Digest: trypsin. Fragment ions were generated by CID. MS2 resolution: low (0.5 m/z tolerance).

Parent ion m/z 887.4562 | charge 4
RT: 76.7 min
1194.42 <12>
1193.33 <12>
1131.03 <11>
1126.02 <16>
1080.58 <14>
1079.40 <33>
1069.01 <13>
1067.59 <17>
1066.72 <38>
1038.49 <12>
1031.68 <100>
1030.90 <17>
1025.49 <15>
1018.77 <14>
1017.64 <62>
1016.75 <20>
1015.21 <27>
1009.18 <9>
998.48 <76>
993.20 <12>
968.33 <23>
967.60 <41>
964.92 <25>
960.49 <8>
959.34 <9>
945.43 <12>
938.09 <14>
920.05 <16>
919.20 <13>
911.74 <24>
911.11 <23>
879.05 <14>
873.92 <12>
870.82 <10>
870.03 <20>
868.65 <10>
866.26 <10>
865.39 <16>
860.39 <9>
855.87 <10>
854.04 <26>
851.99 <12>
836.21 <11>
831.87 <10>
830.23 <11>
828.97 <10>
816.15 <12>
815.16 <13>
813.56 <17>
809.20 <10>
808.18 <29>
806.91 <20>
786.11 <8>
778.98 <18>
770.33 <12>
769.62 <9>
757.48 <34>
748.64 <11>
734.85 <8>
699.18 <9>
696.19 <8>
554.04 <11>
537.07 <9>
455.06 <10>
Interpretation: AVGNIVTGTDEQTQVVLNC(+57.02)DALSHFPALLTHPK isolated at M+1
Estimated probability: 80%
Next best: none in contention
Measured neutral mass: 3545.796 Da (M+1 peak)
Fragment annotation: {"b15^2": 757.48, "b16^2": 806.91, "b9": 813.56, "y16^2": 911.11, "y17^2": 967.60, "y27^3": 998.48, "y28^3": 1031.68, "y19^2": 1066.72}